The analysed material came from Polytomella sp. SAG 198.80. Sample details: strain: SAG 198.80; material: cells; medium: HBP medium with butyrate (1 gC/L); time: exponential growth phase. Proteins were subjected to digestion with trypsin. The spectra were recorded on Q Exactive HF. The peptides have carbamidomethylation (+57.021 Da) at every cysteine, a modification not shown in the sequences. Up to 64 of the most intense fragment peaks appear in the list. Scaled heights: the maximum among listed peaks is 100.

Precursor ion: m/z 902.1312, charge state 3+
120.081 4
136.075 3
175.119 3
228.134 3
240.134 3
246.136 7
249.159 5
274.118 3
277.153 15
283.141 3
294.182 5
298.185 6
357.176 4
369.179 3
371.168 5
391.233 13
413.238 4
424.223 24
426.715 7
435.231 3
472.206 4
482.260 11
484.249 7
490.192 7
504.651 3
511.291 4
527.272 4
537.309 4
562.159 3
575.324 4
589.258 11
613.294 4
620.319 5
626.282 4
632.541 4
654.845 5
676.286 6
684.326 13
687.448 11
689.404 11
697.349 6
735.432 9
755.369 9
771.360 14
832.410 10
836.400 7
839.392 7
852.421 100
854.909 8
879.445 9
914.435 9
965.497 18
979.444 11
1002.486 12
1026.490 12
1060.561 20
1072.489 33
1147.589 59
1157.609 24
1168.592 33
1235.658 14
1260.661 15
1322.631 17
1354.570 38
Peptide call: LYFLPDYNVSLAETIIPAAELSQH 99%
Modified residues: none
Elemental formula: C126H190N28O38
Calculated monoisotopic mass: 2703.3796 Da
Backbone bonds with an ion: 12 of 23
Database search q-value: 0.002
Peak labels: 371.17 is y3 | 484.25 is y4 | 613.29 is y5 | 684.33 is y6 | 755.37 is y7 | 852.42 is y8 | 426.72 is y8++ | 965.50 is y9 | 654.85 is y12++ | 277.15 is b2 | 424.22 is b3 | 537.31 is b4 | 1026.49 is b8 | 369.18 is y7-H2O++ | 1060.56 is y10-H2O | 249.16 is a2 | 240.13 is internal-PAA | 482.26 is internal-PAAEL | 490.19 is internal-PDYN | 589.26 is internal-PDYNV | 120.08 is imm. F | 136.08 is imm. Y